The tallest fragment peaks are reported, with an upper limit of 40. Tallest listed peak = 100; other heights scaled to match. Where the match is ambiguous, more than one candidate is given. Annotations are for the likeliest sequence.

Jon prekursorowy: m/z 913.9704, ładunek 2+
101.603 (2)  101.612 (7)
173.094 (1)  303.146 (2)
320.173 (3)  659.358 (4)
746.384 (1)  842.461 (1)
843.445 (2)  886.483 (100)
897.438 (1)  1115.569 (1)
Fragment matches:
mz,ion
173.094,y2
1115.569,y11
Leading candidate: AAEQVAAAPSHPLPAENPG (confidence 60%)
Neutral mass: 1825.926 Da

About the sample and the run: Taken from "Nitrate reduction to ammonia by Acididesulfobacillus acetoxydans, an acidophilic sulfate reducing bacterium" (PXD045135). organism=Acididesulfobacillus acetoxydans. Enzymatic digestion was performed using trypsin. The mass spectrometer used was Orbitrap Exploris 480, with HCD as the fragmentation method.